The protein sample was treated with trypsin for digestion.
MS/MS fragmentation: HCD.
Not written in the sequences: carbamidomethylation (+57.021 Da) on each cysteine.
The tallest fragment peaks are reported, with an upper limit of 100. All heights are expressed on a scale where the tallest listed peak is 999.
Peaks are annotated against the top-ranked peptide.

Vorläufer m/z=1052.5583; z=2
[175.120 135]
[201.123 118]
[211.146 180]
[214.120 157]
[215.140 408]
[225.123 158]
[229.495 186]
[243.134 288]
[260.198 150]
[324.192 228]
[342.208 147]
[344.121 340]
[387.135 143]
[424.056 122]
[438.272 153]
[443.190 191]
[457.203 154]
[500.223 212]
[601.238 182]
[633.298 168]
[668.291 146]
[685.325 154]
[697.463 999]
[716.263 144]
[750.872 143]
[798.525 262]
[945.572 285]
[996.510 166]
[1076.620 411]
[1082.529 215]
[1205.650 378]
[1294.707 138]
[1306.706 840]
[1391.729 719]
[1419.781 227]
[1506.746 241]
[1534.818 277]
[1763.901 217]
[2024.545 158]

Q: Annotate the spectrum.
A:
- 260.20: y2 +LK
- 697.46: y6
- 945.57: y8 +FT
- 1076.62: y9 +M
- 1205.65: y10 +E
- 1306.71: y11 +T
- 1419.78: y12 +I
- 1534.82: y13 +D
- 243.13: b2 +EI
- 342.21: b3 +V
- 685.33: b6 +NND
- 225.12: b2-H2O
- 324.19: b3-H2O
- 668.29: b6-NH3
- 215.14: a2
- 211.15: internal-PI
- 214.12: internal-VN
- 344.12: internal-NND
- 438.27: internal-PINI
- 443.19: internal-VNND
- 457.20: internal-NNDI

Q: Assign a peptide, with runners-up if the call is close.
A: EIVNNDITEMFTPINILK [confident, 99%]

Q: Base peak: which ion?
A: The annotation at m/z 697.463 is y6, which stands for the last 6 residues (PINILK), charge 1+.

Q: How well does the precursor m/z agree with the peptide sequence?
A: The calculated m/z comes out at 1052.5534, for an error of +4.7 ppm.

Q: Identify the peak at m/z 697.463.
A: The signal at m/z 697.463 corresponds to y6, namely the last 6 residues (PINILK), charge 1+.

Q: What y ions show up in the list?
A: y2, y6, y8, y9, y10, y11, y12 and y13.